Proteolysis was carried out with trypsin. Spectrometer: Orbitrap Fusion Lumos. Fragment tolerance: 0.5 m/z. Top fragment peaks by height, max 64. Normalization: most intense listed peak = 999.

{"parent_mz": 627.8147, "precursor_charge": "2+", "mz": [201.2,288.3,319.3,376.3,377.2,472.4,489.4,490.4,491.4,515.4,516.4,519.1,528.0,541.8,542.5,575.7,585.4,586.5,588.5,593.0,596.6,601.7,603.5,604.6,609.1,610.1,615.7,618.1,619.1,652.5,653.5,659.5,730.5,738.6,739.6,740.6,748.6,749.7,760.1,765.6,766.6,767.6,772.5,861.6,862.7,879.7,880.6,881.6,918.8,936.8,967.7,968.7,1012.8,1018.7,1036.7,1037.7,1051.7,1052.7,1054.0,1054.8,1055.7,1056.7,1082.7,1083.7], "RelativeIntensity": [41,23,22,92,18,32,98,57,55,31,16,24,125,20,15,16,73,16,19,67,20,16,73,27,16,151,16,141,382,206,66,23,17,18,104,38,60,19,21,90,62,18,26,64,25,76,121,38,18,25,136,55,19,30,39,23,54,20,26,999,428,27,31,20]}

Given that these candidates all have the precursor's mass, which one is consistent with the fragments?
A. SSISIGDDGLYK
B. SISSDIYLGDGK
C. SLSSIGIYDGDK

Answer: B

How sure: firm
Identified fragments: 1054.8 -> y10, 1055.7 -> y10 iso1, 619.1 -> precursor-H2O++, 652.5 -> y6, 967.7 -> y9, 528.0 -> y10++, 880.6 -> y8, 489.4 -> y5, 376.3 -> y4, 765.6 -> y7, 879.7 -> b8, 585.4 -> b6-H2O, 603.5 -> b6, 653.5 -> y6 iso1, 861.6 -> b8-H2O, 766.6 -> b7, 490.4 -> b5, 968.7 -> y9 iso1, 1051.7 -> b10, 201.2 -> b2, 1036.7 -> y10-H2O, 881.6 -> y8 iso1, 604.6 -> b6 iso1, 936.8 -> b9, 288.3 -> b3, 319.3 -> y3, 1052.7 -> b10 iso1, 767.6 -> b7 iso1, 377.2 -> y4 iso1, 586.5 -> b6-H2O iso1